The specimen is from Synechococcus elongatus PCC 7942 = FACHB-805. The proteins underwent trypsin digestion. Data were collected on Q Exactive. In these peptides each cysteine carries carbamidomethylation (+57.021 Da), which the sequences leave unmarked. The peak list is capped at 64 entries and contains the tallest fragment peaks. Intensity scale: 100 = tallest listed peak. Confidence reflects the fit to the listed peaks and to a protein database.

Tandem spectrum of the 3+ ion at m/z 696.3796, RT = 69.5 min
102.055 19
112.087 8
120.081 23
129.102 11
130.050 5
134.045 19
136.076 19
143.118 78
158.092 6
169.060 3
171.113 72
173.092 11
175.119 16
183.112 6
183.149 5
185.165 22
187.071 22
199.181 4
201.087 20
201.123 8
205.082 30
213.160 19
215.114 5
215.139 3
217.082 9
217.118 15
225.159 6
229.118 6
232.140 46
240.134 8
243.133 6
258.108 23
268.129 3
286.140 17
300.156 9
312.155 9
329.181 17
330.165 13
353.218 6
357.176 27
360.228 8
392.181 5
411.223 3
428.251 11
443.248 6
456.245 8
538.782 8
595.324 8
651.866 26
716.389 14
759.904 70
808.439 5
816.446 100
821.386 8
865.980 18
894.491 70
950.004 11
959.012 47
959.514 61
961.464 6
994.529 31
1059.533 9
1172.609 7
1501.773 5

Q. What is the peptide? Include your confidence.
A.
- VAEGVISELIVRFQNAEGR 0.99

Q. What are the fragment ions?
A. [(102.055, "immonium E"), (112.087, "immonium R-NH3"), (120.081, "immonium F"), (143.118, "a2"), (158.092, "y1-NH3"), (169.060, "internal EG-H2O"), (171.113, "b2"), (173.092, "internal AE-CO"), (175.119, "y1"), (183.112, "internal IS-H2O"), (185.165, "internal VI-CO"), (187.071, "internal EG"), (201.087, "internal AE"), (201.123, "internal IS"), (213.160, "internal VI"), (215.114, "y2-NH3"), (215.139, "internal EL-CO"), (217.082, "internal SE"), (232.140, "y2"), (243.133, "internal EL"), (258.108, "internal AEG"), (268.129, "internal EGV-H2O"), (286.140, "internal EGV"), (300.156, "b3"), (312.155, "internal ISE-H2O"), (329.181, "a4"), (330.165, "internal ISE"), (357.176, "b4"), (428.251, "a5"), (443.248, "internal ISEL"), (456.245, "b5"), (538.782, "y9++"), (595.324, "y10++"), (651.866, "y11++"), (716.389, "y12++"), (759.904, "y13++"), (816.446, "y14++"), (821.386, "y7"), (865.980, "y15++"), (894.491, "y16++"), (950.004, "y17-H2O++"), (959.012, "y17++"), (959.514, "y17++ isotope"), (994.529, "y18++"), (1059.533, "y9-NH3"), (1172.609, "y10-NH3"), (1501.773, "y13-NH3")]

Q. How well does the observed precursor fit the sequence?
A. Expected m/z 696.3796; deviation -0.1 ppm.